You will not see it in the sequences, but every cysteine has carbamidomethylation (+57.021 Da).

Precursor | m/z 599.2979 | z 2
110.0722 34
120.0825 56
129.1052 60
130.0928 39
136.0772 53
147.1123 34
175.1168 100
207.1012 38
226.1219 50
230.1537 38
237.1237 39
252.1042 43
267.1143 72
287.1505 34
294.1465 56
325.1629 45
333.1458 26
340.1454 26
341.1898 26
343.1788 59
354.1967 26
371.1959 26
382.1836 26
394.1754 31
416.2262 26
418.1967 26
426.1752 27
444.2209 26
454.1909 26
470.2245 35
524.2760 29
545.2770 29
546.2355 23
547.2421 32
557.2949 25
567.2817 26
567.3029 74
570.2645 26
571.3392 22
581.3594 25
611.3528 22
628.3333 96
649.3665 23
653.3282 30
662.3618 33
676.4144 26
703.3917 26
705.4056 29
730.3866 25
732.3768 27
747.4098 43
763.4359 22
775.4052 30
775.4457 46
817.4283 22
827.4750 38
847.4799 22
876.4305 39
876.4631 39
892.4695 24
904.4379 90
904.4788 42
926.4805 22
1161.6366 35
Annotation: y1 +K 147.1123, y2 +M[Oxidation] 294.1465, y4 +FE 570.2645, b3 +RAD 343.1788, b4 +T 444.2209, b5 +L 557.2949, b6 +A 628.3333, b7 +F 775.4052, b8 +E 904.4379, b3-H2O 325.1629, a4 416.2262, a7 747.4098, immonium F 120.0825
Interpretation: RADTLAFEM[Oxidation]K (near certain, 99%)
Molecular formula: C51H84N14O17S; Monoisotopic mass: 1196.5860 Da; Precursor mass error: -3.9 ppm; Share of listed intensity explained: 26%; Cleavages seen: 7 of 9; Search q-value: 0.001; Precursor neutral mass: 1196.581 Da

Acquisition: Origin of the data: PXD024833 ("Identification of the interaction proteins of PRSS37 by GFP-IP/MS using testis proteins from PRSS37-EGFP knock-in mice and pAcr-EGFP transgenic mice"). The biological material was derived from Mus musculus. The study seeks interaction partners of the testis serine protease PRSS37. GFP immunoprecipitations from testis lysates of PRSS37-EGFP knock-in heterozygous mice (three) were compared with those from pAcr-EGFP transgenic mice (three), which served as negative controls for nonspecific binding to anti-GFP beads. Experimental condition: material: testis; genotype: PRSS37-EGFP knock-in heterozygous; extract: anti-GFP immunoprecipitation. Cleaved with trypsin. These spectra were measured on TripleTOF 5600.